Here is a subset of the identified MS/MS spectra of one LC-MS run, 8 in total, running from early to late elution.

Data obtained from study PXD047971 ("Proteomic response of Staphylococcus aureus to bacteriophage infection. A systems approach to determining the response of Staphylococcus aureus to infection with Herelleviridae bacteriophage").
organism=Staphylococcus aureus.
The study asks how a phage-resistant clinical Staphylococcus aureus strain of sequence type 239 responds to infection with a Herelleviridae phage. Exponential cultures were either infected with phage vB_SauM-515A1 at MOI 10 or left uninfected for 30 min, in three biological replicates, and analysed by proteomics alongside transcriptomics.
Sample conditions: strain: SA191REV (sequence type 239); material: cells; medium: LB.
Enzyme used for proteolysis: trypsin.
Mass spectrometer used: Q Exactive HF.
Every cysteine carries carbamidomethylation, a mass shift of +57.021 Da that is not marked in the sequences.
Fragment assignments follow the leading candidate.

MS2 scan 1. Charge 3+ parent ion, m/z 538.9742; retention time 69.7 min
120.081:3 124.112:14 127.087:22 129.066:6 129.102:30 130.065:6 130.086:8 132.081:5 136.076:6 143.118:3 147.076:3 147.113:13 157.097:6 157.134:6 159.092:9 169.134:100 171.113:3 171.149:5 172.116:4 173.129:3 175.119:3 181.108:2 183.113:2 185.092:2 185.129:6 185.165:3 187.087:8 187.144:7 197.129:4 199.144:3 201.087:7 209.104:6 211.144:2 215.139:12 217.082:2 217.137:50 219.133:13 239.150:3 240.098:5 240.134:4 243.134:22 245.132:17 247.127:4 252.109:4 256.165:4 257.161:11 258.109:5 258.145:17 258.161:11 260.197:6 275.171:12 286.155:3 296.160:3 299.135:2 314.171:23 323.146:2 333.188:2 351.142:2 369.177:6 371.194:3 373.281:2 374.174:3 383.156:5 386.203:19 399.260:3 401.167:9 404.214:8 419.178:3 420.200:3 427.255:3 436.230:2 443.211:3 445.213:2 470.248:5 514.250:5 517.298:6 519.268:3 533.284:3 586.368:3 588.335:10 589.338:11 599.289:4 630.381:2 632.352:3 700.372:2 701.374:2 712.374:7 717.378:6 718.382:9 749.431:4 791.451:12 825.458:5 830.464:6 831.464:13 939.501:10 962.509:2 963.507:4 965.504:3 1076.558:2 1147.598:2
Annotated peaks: 175.12 y1; 333.19 y3; 470.25 y4; 599.29 y5; 712.37 y6; 825.46 y7; 939.50 y8; 1076.56 y9; 1147.60 y10; 157.10 b2; 256.17 b3; 129.10 a2
Best match: GVVVIAHNILEHTGR
Estimated confidence: 90%
Next best: none
Likely co-fragmented peptide: LMLEAIEQK, charge 2, m/z 537.80; its peaks: 147.11 y1; 245.13 b2; 275.17 y2; 404.21 y3; 517.30 y4; 588.34 y5; 717.38 y6; 830.46 y7

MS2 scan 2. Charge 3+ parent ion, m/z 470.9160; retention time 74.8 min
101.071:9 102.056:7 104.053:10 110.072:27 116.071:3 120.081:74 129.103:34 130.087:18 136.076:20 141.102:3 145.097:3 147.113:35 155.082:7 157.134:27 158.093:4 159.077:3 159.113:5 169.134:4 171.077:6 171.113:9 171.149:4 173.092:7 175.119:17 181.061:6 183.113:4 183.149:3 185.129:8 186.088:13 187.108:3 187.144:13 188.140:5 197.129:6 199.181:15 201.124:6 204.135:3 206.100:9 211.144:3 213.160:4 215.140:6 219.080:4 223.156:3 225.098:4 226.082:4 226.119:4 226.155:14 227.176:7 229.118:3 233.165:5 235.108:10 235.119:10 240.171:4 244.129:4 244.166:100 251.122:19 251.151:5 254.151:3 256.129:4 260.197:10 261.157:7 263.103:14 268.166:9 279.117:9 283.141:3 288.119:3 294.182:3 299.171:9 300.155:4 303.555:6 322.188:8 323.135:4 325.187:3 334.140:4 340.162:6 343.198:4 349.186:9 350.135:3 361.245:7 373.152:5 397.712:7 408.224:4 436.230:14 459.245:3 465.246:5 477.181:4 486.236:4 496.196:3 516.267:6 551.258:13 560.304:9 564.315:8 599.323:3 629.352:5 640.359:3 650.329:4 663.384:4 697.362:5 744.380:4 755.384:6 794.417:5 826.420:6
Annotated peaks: 147.11 y1; 204.14 y2; 560.30 y5; 697.36 y6; 349.19 y6 2+; 794.42 y7; 397.71 y7 2+; 129.10 y1-H2O; 130.09 y1-NH3; 187.11 y2-NH3; 226.08 b2-H2O; 373.15 b3-H2O; 486.24 b4-H2O; 599.32 b5-H2O; 101.07 a1; 465.25 parent-NH3 3+; 102.06 Imm-E; 110.07 Imm-H; 120.08 Imm-F
Best match: QDFLLPHLENGK
Estimated confidence: 90%
Next best: none

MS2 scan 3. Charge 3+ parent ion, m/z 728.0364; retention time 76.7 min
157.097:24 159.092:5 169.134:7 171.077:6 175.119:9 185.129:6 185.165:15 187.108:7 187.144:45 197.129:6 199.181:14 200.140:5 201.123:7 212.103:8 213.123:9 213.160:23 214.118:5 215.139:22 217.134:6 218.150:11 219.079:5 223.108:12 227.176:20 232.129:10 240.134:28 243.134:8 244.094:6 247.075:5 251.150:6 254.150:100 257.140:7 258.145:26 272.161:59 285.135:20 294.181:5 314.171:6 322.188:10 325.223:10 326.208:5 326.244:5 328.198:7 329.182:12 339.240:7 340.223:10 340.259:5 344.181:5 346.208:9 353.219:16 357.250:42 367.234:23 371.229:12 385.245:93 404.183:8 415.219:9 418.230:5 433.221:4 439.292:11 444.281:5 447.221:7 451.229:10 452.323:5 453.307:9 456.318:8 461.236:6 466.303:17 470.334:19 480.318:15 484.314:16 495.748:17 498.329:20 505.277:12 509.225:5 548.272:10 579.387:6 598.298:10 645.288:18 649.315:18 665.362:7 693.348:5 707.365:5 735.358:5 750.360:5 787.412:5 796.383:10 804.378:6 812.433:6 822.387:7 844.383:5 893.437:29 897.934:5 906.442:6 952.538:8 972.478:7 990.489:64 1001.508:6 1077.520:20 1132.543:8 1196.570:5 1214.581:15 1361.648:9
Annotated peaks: 218.15 y2; 346.21 y3; 461.24 y4; 548.27 y5; 649.32 y6; 796.38 y7; 893.44 y8; 447.22 y8 2+; 990.49 y9; 495.75 y9 2+; 1077.52 y10; 1214.58 y11; 1361.65 y12; 906.44 y16 2+; 157.10 b2; 258.15 b3; 371.23 b4; 200.14 y2-H2O; 201.12 y2-NH3; 328.20 y3-H2O; 329.18 y3-NH3; 972.48 y9-H2O; 1196.57 y11-H2O; 897.93 y16-NH3 2+; 240.13 b3-H2O; 353.22 b4-H2O; 314.17 int(IEA); 322.19 int(AIH); 344.18 int(TIE); 415.22 int(TIEA); 451.23 int(EAIH); 509.23 int(HFHS); 645.29 int(PPFTSD)
Best match: GVTIEAIHFHSPPFTSDQAK
Estimated confidence: 99%
Next best: none

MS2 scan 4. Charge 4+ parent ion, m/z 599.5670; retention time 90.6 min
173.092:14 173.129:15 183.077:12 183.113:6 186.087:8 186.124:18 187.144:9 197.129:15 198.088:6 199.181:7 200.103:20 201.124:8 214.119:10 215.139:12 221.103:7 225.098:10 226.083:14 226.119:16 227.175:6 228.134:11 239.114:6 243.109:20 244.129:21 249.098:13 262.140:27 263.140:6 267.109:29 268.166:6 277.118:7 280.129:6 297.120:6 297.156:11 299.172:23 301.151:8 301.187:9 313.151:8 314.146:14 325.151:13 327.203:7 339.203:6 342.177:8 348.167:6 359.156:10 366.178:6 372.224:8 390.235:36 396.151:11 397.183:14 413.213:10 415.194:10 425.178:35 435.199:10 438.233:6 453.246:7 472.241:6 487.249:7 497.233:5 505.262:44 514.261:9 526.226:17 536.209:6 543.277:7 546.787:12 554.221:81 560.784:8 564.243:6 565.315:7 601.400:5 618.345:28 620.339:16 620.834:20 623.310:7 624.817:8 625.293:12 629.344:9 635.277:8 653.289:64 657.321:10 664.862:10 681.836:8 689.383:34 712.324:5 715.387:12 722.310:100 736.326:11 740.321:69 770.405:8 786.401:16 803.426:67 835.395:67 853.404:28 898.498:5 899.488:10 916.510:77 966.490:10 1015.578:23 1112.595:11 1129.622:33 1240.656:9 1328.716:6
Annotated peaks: 262.14 y2; 390.24 y3; 505.26 y4; 618.35 y5; 689.38 y6; 803.43 y7; 916.51 y8; 1015.58 y9; 1129.62 y10; 565.32 y10 2+; 629.34 y11 2+; 1328.72 y12; 664.86 y12 2+; 715.39 y13 2+; 425.18 b4; 554.22 b5; 653.29 b6; 740.32 b7; 853.40 b8; 966.49 b9; 244.13 y2-H2O; 372.22 y3-H2O; 487.25 y4-H2O; 786.40 y7-NH3; 898.50 y8-H2O; 899.49 y8-NH3; 1112.60 y10-NH3; 1240.66 y11-NH3; 620.34 y11-H2O 2+; 620.83 y11-NH3 2+; 536.21 b5-H2O; 635.28 b6-H2O; 722.31 b7-H2O; 835.40 b8-H2O; 560.78 b11-H2O 2+; 624.82 b12-H2O 2+; 681.84 b13-H2O 2+; 397.18 a4; 526.23 a5; 625.29 a6; 712.32 a7; 173.09 int(TA); 173.13 int(SI-CO); 183.11 int(SI-H2O); 186.09 int(NA); 186.12 int(NV-CO); 187.14 int(LT-CO); 197.13 int(LT-H2O); 199.18 int(IL-CO); 200.10 int(AQ); 201.12 int(SI); 214.12 int(NV); 215.14 int(LT); 227.18 int(IL); 228.13 int(LN); 239.11 int(EH-CO); 243.11 int(QN); 249.10 int(EH-H2O); 267.11 int(EH); 299.17 int(LNA); 301.15 int(TAQ); 314.15 int(AQN); 327.20 int(NVL); 342.18 int(QNV); 348.17 int(HEV-H2O); 359.16 int(DKD); 366.18 int(HEV); 396.15 int(EHE); 413.21 int(AQNV); 415.19 int(TAQN); 472.24 int(IDKD)
Best match: SAEHEVSILTAQNVLNAIDKDK
Estimated confidence: 99%
Next best: none

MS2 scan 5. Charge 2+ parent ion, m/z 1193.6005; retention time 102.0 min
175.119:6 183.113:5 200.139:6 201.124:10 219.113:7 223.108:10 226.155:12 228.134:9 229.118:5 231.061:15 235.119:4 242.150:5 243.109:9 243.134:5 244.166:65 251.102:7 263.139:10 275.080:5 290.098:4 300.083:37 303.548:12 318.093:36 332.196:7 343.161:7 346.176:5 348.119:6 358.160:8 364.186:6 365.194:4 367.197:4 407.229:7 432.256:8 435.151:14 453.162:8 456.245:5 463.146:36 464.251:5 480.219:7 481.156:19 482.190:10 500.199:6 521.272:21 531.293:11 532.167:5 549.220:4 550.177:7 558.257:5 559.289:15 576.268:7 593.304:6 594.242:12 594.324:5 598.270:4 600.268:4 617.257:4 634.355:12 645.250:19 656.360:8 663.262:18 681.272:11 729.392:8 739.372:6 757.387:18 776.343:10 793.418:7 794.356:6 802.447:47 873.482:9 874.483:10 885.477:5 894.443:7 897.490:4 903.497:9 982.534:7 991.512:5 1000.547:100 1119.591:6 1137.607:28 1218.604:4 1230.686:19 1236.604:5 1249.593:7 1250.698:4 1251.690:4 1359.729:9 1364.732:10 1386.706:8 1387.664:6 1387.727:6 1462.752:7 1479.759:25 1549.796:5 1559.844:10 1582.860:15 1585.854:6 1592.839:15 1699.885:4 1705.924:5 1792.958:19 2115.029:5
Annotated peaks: 244.17 y2; 407.23 y3; 464.25 y4; 521.27 y5; 634.36 y6; 802.45 y8; 903.50 y9; 1000.55 y10; 1137.61 y11; 1250.70 y12; 1364.73 y13; 1479.76 y14; 1592.84 y15; 1705.92 y16; 1792.96 y17; 231.06 b2; 318.09 b3; 481.16 b4; 594.24 b5; 681.27 b6; 794.36 b7; 1249.59 b11; 226.16 y2-H2O; 885.48 y9-H2O; 982.53 y10-H2O; 1119.59 y11-H2O; 300.08 b3-H2O; 463.15 b4-H2O; 663.26 b6-H2O; 776.34 b7-H2O; 290.10 a3; 453.16 a4; 183.11 int(IS-H2O); 200.14 int(NL-CO); 201.12 int(IS); 223.11 int(SY-CO); 228.13 int(NL); 229.12 int(ID); 235.12 int(HP); 242.15 int(ALG); 251.10 int(SY); 343.16 int(IDN); 346.18 int(SYI-H2O); 364.19 int(SYI); 365.19 int(NLH); 367.20 int(PTPA); 456.25 int(LIDN); 480.22 int(DNLH); 559.29 int(PALGGY)
Best match: DDSYISLIDNLHPTPALGGYPK
Estimated confidence: 99%
Next best: none

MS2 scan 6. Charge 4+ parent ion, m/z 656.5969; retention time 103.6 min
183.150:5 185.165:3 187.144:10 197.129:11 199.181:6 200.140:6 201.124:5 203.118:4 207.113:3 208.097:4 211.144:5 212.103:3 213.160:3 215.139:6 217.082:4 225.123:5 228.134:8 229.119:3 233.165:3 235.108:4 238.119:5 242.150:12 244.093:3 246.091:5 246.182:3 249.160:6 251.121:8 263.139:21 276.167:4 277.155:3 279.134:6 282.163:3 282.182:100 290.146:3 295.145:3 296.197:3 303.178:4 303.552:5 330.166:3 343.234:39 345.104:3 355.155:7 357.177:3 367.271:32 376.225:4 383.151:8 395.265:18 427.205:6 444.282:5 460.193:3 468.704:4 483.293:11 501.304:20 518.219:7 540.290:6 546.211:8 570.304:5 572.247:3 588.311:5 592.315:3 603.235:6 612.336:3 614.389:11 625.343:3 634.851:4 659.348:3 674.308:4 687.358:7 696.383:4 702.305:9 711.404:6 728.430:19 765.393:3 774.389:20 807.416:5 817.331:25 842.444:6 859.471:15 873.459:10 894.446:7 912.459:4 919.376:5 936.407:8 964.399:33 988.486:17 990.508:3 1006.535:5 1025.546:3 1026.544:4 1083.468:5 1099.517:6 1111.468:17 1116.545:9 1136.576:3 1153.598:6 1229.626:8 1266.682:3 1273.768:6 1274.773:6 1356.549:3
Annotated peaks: 290.15 y2; 427.21 y3; 540.29 y4; 687.36 y5; 774.39 y6; 873.46 y7; 988.49 y8; 330.17 y8 3+; 1116.55 y9; 1229.63 y10; 242.15 b2; 1153.60 b10; 1266.68 b11; 1099.52 y9-NH3; 225.12 b2-NH3; 1136.58 b10-NH3
Best match: IQFLNHLASELQLQDVSFIHDR
Estimated confidence: 99%
Next best: none

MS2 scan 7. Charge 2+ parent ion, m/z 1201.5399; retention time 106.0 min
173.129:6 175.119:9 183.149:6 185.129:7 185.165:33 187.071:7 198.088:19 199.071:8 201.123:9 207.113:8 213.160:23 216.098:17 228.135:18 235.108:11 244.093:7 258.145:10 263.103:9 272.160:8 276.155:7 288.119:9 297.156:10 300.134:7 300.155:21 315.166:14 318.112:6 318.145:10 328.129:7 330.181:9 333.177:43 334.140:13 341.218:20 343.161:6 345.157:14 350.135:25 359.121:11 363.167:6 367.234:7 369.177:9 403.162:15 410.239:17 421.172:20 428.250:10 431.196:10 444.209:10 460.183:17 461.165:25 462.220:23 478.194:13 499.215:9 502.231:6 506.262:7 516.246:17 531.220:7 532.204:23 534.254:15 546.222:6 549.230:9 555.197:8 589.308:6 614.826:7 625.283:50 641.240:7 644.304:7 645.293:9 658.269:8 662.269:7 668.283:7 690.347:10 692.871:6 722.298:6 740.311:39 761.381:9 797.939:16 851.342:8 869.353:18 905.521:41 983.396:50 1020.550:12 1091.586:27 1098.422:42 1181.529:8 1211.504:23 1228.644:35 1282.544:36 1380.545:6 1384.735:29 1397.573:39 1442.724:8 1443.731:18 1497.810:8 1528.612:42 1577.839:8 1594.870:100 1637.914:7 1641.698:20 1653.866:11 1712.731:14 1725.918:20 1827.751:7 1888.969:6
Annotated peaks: 276.16 y2; 333.18 y3; 462.22 y4; 625.28 y5; 740.31 y6; 869.35 y7; 983.40 y8; 1098.42 y9; 1211.50 y10; 1282.54 y11; 1397.57 y12; 1528.61 y13; 1641.70 y14; 1712.73 y15; 1827.75 y16; 213.16 b2; 341.22 b3; 428.25 b4; 690.35 b6; 761.38 b7; 258.15 y2-H2O; 315.17 y3-H2O; 444.21 y4-H2O; 722.30 y6-H2O; 851.34 y7-H2O; 1380.55 y12-NH3; 410.24 b4-H2O; 185.17 a2; 300.16 int(DAL); 318.11 int(MDA); 334.14 int(FDA); 343.16 int(LDN); 345.16 int(QSF-H2O); 350.14 int(SFD); 359.12 int(DNE); 363.17 int(QSF); 421.17 int(SFDA); 431.20 int(DALM); 478.19 int(QSFD)
Best match: IVQSFDALMDALDNEDYEGEK
Estimated confidence: 99%
Next best: none

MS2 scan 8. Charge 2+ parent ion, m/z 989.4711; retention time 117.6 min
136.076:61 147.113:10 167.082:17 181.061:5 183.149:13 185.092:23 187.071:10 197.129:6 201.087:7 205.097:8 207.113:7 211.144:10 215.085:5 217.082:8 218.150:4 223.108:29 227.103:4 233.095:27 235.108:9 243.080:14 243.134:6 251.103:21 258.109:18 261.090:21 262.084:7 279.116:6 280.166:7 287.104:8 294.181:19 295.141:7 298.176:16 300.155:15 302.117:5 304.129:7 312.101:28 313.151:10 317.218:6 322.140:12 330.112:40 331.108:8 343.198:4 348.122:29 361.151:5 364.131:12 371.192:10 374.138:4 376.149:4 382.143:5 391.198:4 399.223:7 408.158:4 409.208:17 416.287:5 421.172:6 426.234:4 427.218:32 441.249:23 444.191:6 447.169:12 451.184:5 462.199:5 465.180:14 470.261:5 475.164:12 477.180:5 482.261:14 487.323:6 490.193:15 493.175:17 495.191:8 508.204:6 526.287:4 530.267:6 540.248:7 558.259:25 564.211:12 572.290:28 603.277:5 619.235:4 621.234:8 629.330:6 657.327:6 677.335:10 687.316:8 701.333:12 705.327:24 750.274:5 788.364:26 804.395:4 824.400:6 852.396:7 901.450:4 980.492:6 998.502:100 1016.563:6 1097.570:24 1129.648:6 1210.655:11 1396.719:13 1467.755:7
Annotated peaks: 147.11 y1; 294.18 y2; 441.25 y3; 572.29 y4; 701.33 y5; 788.36 y6; 901.45 y7; 998.50 y8; 1097.57 y9; 1210.66 y10; 1396.72 y12; 1467.76 y13; 261.09 b2; 348.12 b3; 980.49 y8-H2O; 243.08 b2-H2O; 330.11 b3-H2O; 493.18 b4-H2O; 564.21 b5-H2O; 621.23 b6-H2O; 750.27 b7-H2O; 233.10 a2; 183.15 int(PL-CO); 187.07 int(GE); 197.13 int(VP); 207.11 int(YA-CO); 211.14 int(PL); 217.08 int(SE); 223.11 int(SY-CO); 235.11 int(YA); 243.13 int(EI); 251.10 int(SY); 258.11 int(AGE); 279.12 int(MF); 280.17 int(PLS-H2O); 298.18 int(PLS); 300.16 int(GEI); 304.13 int(SYA-H2O); 322.14 int(SYA); 364.13 int(MSY-H2O); 371.19 int(AGEI); 382.14 int(MSY); 399.22 int(GEIV); 408.16 int(EMF); 421.17 int(YAGE); 427.22 int(PLSE); 495.19 int(SEMF); 558.26 int(PLSEM); 705.33 int(PLSEMF); 136.08 Imm-Y
Best match: EMSYAGEIVPLSEMFFK
Estimated confidence: 99%
Next best: none